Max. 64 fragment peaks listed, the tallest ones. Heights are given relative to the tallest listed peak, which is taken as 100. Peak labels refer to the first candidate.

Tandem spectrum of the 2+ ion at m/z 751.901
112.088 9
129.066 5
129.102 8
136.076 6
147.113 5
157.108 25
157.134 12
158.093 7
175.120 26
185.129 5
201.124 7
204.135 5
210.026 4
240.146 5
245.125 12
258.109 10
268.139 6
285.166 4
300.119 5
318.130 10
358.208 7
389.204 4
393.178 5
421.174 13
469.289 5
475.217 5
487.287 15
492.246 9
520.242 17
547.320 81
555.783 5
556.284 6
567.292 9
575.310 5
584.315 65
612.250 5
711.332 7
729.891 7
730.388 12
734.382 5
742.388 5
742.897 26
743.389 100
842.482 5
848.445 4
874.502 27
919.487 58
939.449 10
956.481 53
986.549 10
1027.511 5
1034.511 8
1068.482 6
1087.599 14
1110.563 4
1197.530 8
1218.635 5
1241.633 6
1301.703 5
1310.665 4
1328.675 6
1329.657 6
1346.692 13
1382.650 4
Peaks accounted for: y1 +R at 175.120 | y5 at 547.320 | y8 +SVD at 848.445 | y9 +A at 919.487 | y10 +D at 1034.511 | y12 +AI at 1218.635 | y13 +Q at 1346.692 | b2 +RQ at 285.166 | b4 +AI at 469.289 | b5 +D at 584.315 | b7 +AS at 742.388 | b9 +VD at 956.481 | b10 +A at 1027.511 | b12 +TL at 1241.633 | b13 +S at 1328.675 | y1-H2O at 157.108 | y1-NH3 at 158.093 | y2-NH3 at 245.125 | y3-NH3 at 358.208 | y13-NH3 at 1329.657 | b2-NH3 at 268.139 | b5-NH3 at 567.292 | b9-NH3 at 939.449 | b11-H2O at 1110.563 | b11-H2O^2 at 555.783 | b13-H2O at 1310.665 | parent-H2O^2 at 742.897 | parent-NH3^2 at 743.389 | int. AI-CO at 157.134 | int. AI at 185.129 | int. LS at 201.124 | immonium R-NH3 at 112.088 | b11-H2O^2 13C at 556.284
Sequences that fit: {"RQAIDASVDATLSR": "very high, 99%"}
Monoisotopic mass: 1501.7849 Da; Share of listed intensity explained: 71%; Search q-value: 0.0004; Protein: Ysc84 actin-binding domain-containing protein (C7S16_1003, A0AAW9D559); Residues: 41-54; Stretches of unproven order: A3-I4, V8-D9, T11-L12

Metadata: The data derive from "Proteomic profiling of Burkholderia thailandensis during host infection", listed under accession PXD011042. Species listed for the study: Homo sapiens and Burkholderia thailandensis. The digesting enzyme was trypsin. The instrument was Q Exactive.